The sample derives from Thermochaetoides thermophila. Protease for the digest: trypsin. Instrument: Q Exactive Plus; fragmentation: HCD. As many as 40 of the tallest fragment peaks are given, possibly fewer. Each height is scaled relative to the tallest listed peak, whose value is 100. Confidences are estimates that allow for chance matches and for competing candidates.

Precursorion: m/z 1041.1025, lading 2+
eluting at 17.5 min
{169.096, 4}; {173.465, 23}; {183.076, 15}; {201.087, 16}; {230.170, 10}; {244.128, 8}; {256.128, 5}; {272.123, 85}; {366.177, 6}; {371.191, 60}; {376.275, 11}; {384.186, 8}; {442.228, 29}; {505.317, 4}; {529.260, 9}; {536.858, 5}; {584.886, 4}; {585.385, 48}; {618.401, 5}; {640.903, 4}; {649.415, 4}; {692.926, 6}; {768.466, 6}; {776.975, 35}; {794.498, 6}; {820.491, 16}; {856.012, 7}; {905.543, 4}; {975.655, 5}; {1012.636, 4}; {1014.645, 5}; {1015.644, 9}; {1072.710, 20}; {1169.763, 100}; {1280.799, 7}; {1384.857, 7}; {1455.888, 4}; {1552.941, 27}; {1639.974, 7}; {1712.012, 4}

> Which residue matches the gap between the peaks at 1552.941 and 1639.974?
The distance between the peaks is 87.033, which fits the residue mass of serine (S), 87.032.

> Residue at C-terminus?
Lysine, symbol K.

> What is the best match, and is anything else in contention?
  (+42.01)-SAAVASPASQPPK(+229.16)LEK(+229.16): 0.99

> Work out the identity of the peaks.
169.096 (int(PA)); 183.076 (b2-H2O); 201.087 (b2); 230.170 (whole tag); 244.128 (a3); 256.128 (int(ASP)); 272.123 (b3); 371.191 (b4); 376.275 (y1); 384.186 (int(PASQ)); 442.228 (b5); 505.317 (y2); 529.260 (b6); 618.401 (y3); 692.926 (y8^2); 768.466 (y10-NH3^2); 776.975 (y10^2); 794.498 (int(PPK(+229.16)LE)); 820.491 (y11^2); 856.012 (y12^2); 905.543 (y13^2); 975.655 (y4); 1072.710 (y5); 1169.763 (y6); 1280.799 (y7-NH3); 1384.857 (y8); 1455.888 (y9); 1552.941 (y10); 1639.974 (y11)

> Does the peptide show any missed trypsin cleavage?
1 found, after K13.

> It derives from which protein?
Putative mitochondrial carrier protein (CTHT_0008520, G0S028, Chaetomium thermophilum), residues 2 to 17.